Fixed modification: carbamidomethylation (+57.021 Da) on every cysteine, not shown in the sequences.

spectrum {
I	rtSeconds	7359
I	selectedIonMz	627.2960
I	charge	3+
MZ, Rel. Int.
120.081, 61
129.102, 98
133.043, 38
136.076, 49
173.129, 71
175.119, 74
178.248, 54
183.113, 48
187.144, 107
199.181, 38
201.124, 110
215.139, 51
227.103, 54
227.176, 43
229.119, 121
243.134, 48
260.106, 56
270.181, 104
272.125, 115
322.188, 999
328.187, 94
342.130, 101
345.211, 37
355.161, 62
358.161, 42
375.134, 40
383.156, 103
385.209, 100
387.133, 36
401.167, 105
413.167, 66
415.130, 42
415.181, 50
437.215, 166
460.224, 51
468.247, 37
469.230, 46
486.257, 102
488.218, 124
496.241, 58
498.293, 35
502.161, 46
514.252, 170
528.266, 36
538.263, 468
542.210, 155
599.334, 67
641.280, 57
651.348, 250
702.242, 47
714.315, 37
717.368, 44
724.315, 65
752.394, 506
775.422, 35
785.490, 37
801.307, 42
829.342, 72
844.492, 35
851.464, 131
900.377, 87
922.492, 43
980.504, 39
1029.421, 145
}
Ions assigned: 175.119 = y1 | 322.188 = y2 | 437.215 = y3 | 538.263 = y4 | 651.348 = y5 | 752.394 = y6 | 851.464 = y7 | 980.504 = y8 | 229.119 = b2 | 328.187 = b3 | 488.218 = b4 | 714.315 = b6 | 829.342 = b7 | 900.377 = b8 | 1029.421 = b9 | 201.124 = a2 | 460.224 = a4 | 187.144 = int(TL-CO) | 215.139 = int(TL) | 227.103 = int(PE) | 260.106 = int(VC) | 342.130 = int(PEN[Deamidated]) | 375.134 = int(DVC) | 387.133 = int(CPE) | 413.167 = int(PEN[Deamidated]A) | 415.181 = int(N[Deamidated]AEV) | 502.161 = int(CPEN[Deamidated]) | 542.210 = int(PEN[Deamidated]AE) | 641.280 = int(PEN[Deamidated]AEV) | 120.081 = F immonium | 133.043 = C(cam) immonium
Candidate sequences: {"IDVCPEN[Deamidated]AEVTLTDFR": 0.98}
Molecular formula: C80H126N20O30S
Matched intensity: 68%
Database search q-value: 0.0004

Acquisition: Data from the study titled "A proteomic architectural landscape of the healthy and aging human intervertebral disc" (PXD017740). The sample derives from Homo sapiens. Conditions of this sample: material: intervertebral disc; extract: 4M guanidine hydrochloride extract, tryptic peptides; fraction: high pH reversed-phase fraction 2. The peptides result from digestion with trypsin. Fragmentation was carried out by HCD, with Orbitrap Fusion Lumos as the instrument.